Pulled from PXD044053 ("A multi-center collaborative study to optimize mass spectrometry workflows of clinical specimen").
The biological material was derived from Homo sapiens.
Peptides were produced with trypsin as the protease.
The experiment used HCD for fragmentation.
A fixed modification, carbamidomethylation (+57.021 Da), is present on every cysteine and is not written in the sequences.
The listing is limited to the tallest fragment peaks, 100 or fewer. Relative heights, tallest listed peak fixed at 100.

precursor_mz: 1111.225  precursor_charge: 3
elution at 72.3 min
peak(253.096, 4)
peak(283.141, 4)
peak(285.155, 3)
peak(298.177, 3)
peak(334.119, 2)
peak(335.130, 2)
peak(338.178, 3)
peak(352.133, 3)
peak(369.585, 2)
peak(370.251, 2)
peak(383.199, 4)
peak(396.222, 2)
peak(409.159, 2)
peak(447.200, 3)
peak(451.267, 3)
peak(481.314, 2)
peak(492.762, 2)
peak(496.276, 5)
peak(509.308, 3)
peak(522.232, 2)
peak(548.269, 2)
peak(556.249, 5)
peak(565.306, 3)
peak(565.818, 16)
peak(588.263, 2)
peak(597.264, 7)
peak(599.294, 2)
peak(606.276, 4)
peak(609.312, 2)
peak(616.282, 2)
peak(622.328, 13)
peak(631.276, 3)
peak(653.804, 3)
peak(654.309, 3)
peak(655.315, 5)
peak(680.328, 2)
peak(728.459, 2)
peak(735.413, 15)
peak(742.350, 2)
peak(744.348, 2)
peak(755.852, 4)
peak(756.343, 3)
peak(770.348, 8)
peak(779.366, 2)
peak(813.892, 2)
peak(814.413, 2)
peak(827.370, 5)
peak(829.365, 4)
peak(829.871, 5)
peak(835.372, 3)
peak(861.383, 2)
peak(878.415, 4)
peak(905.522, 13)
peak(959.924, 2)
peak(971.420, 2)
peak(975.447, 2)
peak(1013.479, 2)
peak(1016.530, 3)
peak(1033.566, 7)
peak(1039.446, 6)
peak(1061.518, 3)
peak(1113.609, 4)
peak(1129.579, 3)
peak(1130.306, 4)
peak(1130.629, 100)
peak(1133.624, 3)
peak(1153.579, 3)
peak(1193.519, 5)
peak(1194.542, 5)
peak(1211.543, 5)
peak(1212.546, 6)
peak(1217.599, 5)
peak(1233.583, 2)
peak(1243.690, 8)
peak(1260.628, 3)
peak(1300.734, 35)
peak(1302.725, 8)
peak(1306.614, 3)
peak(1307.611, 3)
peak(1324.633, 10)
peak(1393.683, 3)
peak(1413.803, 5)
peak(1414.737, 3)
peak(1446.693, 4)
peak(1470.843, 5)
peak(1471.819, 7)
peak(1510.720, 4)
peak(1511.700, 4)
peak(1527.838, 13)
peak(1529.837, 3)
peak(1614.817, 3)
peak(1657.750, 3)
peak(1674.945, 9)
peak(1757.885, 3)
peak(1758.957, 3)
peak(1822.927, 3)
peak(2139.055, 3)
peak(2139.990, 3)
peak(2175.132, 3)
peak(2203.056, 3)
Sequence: LGHTM[Oxidation]VDGPDATLWM[Oxidation]FGGLGLPQGLLGNLYR [confident, 99%]
Formula: C150H231N39O43S2; Calculated mass: 3330.6529 Da; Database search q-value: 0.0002; Protein match: Multiple epidermal growth factor-like domains protein 8 (MEGF8, Q7Z7M0); Protein's organism: Homo sapiens; Observed mass: 3330.653 Da
Peak labels: [(283.141, "int. PQG"), (285.155, "int. LGN"), (334.119, "int. WM[Oxidation]"), (338.178, "y2"), (352.133, "int. M[Oxidation]FG"), (396.222, "int. GLPQ"), (451.267, "y3"), (509.308, "int. PQGLL"), (556.249, "b5"), (565.306, "y4"), (565.818, "y10(2+)"), (597.264, "b12-H2O(2+)"), (606.276, "b12(2+)"), (622.328, "y5"), (653.804, "b13-H2O(2+)"), (654.309, "b13-H2O(2+) isotope"), (655.315, "b6"), (735.413, "y6"), (742.350, "a7"), (755.852, "b14(2+)"), (770.348, "b7"), (827.370, "b8"), (829.365, "b15(2+)"), (829.871, "b15(2+) isotope"), (905.522, "y8"), (959.924, "b18(2+)"), (975.447, "b10-CH4SO"), (1033.566, "y9"), (1039.446, "b10"), (1113.609, "y10-NH3"), (1130.629, "y10"), (1193.519, "b12-H2O"), (1211.543, "b12"), (1212.546, "b12 isotope"), (1233.583, "b24-H2O(2+)"), (1300.734, "y12"), (1306.614, "b13-H2O"), (1307.611, "b13-H2O isotope"), (1324.633, "b13"), (1413.803, "y13"), (1446.693, "b14-CH4SO"), (1470.843, "y14"), (1510.720, "b14"), (1527.838, "y15"), (1657.750, "b15"), (1674.945, "y16")]